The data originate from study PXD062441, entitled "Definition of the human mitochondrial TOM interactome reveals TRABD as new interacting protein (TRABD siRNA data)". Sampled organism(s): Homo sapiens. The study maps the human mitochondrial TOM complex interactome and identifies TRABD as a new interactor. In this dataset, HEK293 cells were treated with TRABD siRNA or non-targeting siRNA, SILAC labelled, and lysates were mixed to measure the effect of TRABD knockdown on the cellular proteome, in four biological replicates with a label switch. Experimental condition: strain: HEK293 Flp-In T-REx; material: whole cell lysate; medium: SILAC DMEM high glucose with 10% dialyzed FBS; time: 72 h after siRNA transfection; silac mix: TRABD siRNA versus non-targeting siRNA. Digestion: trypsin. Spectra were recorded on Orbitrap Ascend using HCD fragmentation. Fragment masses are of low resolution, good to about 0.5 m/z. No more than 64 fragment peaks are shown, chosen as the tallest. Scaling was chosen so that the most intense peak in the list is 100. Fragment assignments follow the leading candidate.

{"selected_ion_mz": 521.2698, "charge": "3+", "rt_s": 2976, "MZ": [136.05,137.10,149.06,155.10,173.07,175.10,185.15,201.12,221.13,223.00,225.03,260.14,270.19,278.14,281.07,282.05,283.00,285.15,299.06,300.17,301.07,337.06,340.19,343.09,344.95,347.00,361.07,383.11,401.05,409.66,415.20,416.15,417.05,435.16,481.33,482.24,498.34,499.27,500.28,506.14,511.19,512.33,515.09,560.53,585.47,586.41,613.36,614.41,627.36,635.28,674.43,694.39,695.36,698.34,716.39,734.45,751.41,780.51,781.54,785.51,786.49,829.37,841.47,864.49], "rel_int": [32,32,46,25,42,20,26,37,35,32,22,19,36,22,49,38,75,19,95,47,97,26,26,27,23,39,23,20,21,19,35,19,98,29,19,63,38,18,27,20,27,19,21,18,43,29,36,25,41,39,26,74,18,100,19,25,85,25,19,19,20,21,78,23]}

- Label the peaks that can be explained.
  y1 +K(+8) at 155.10 | y2 +D at 270.19 | y4 +DI at 498.34 | y5 +E at 627.36 | y6 +A at 698.34 | b4 at 482.24 | b6 +PD at 694.39 | b7 +G at 751.41 | b8 +L at 864.49 | b6 iso1 at 695.36

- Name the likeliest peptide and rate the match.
  AR(+10)PFPDGLAEDIDK(+8)
Confidence: very high, 99%

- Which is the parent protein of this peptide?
  Elongation factor 2 (EEF2, P13639), residues 606 to 619.

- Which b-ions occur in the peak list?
  b4, b6, b7 and b8.

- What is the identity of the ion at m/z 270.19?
  Peak at m/z 270.19, assigned y2: the last 2 residues (DK), charge 1+.

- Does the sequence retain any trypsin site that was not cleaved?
  None.